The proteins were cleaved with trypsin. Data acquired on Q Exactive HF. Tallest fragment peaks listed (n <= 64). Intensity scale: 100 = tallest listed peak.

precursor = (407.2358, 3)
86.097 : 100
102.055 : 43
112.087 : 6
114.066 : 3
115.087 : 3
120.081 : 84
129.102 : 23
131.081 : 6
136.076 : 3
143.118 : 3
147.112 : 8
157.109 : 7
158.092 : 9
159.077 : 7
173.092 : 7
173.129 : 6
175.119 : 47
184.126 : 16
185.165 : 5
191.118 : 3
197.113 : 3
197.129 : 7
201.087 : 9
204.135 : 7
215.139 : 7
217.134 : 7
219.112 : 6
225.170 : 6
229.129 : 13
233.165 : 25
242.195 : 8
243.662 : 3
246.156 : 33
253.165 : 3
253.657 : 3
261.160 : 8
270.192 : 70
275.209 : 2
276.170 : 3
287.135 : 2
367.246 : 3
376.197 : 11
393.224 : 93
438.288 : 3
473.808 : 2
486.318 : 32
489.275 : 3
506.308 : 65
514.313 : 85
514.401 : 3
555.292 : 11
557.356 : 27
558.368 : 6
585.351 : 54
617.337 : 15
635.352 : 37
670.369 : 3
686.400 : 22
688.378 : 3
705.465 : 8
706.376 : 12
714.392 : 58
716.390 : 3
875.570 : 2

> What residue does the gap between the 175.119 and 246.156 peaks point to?
That is a gap of 71.037, so it matches alanine (A) (residue mass 71.037).

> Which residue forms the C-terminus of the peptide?
Residue: arginine (R).

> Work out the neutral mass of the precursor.
From (m/z − 1.00728) × 3 we get 1218.686 Da.

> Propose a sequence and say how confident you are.
1. RIPFAELFAR (confidence 99%)

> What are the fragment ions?
imm(L/I) 86.097, imm(E) 102.055, imm(R-NH3) 112.087, imm(F) 120.081, y1-H2O+ 157.109, y1-NH3+ 158.092, int AE-CO 173.092, y1+ 175.119, b3++ 184.126, int FA-CO 191.118, y3++ 197.113, int AE 201.087, int FA 219.112, y2-NH3+ 229.129, int LF-CO 233.165, a2+ 242.195, y2+ 246.156, b2-NH3+ 253.165, y4++ 253.657, int LF 261.160, b2+ 270.192, b3+ 367.246, y3-NH3+ 376.197, y3+ 393.224, a4+ 486.318, y4+ 506.308, b4+ 514.313, a5+ 557.356, b5+ 585.351, y5-H2O+ 617.337, y5+ 635.352, a6+ 686.400, y6-H2O+ 688.378, b6+ 714.392

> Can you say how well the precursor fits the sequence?
The theoretical value, m/z 407.2364, yields a relative error of -1.4 ppm.

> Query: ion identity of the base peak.
m/z 86.097, ion imm(L/I), the immonium ion of leucine or isoleucine.

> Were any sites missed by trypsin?
The sequence shows 1: after R1.

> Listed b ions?
b2, b3, b4, b5 and b6.